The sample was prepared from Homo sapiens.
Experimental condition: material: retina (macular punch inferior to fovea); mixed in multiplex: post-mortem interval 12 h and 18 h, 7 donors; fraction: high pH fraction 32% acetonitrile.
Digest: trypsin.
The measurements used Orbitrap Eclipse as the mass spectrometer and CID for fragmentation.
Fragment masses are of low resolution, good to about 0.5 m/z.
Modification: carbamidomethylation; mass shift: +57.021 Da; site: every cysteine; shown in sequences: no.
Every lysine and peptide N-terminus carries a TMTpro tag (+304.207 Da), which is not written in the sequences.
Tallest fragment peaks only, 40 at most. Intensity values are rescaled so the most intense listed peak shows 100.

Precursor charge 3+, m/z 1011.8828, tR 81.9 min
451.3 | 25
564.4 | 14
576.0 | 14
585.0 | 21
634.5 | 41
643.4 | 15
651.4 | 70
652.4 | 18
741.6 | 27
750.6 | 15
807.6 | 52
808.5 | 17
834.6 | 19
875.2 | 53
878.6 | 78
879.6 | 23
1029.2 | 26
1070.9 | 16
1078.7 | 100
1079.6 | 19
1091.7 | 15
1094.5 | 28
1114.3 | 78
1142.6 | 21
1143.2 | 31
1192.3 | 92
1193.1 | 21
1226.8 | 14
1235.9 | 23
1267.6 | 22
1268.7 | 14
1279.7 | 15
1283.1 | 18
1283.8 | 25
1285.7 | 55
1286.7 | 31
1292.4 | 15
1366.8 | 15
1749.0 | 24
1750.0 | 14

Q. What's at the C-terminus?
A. Lysine, K.

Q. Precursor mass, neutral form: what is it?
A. With 1.00728 as the proton mass, (m/z − 1.00728) × 3 = 3032.627 Da.

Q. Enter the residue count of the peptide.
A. A total of 24 residues.

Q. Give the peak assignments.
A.
y1	451.3
y2	564.4
y3	651.4
y4	750.6
y5	807.6
y6	878.6
y8	1091.7
y10	1279.7
y11	1366.8
y14	1749.0
y14^2	875.2
b10	1285.7
b10^2	643.4
b12^2	741.6
b13^2	834.6
b17^2	1029.2
b18^2	1078.7
b19^2	1114.3
b20^2	1142.6
b21^2	1192.3
b22^2	1235.9
b23^2	1292.4
b9-18^2	585.0
b10-18	1267.6
b22-18^2	1226.8
b23-18^2	1283.1
b10-18^2 or y3-17	634.5
y3 13C	652.4
y5 13C	808.5
y6 13C	879.6
b10-18 13C	1268.7
b10 13C	1286.7
y14 13C	1750.0

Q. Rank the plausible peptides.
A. {"VLGEHGDSSVPVWSGMNVAGVSLK": "99%"}

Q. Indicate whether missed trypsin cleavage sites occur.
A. Zero missed sites.